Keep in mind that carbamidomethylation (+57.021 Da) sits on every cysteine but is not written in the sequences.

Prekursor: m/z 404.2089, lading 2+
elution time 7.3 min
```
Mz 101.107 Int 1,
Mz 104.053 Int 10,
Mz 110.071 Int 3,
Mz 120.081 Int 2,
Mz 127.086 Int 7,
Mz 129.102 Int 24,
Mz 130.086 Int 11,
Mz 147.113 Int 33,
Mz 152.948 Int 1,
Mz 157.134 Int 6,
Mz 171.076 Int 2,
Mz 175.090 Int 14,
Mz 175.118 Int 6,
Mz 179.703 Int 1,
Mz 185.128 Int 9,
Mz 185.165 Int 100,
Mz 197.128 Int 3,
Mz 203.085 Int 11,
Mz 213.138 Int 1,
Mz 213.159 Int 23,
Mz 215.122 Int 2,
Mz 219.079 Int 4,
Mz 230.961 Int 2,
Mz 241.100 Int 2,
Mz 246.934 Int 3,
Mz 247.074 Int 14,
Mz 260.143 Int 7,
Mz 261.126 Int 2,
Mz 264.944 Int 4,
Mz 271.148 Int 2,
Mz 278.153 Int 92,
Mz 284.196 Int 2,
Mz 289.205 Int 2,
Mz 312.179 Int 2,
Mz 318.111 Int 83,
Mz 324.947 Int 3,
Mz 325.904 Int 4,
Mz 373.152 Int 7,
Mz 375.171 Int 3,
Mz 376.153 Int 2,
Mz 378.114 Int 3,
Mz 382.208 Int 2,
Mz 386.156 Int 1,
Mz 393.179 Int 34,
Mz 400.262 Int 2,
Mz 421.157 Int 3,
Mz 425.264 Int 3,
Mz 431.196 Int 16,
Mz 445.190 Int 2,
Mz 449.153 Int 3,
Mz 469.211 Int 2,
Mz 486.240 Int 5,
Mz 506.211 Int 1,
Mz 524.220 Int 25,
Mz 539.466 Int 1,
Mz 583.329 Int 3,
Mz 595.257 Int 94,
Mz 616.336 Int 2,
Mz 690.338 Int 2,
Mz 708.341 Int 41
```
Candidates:
1) VLAMDMK, 99%
Modified residues: none; Formula: C34H62N8O10S2; Error: +0.3 ppm; Explained intensity: 89%; Bonds covered: 6 of 6; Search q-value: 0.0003; Order taken from the database: none
What each peak is: y1 (147.11) | y2 (278.15) | y3 (393.18) | y4 (524.22) | y5 (595.26) | y6 (708.34) | b2 (213.16) | b3 (284.20) | y1-H2O (129.10) | y1-NH3 (130.09) | y2-H2O (260.14) | y2-NH3 (261.13) | y3-H2O (375.17) | y3-NH3 (376.15) | y4-H2O (506.21) | a2 (185.17) | internal LA-CO (157.13) | internal AM-CO (175.09) | internal LA (185.13) | internal AM (203.09) | internal MD-CO (219.08) | internal MD (247.07) | internal AMD (318.11) | internal MDM (378.11) | internal LAMD (431.20) | internal AMDM (449.15) | imm. K (101.11) | imm. M (104.05)

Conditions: Protease: trypsin. The mass spectrometer used for acquisition was Orbitrap Fusion Lumos.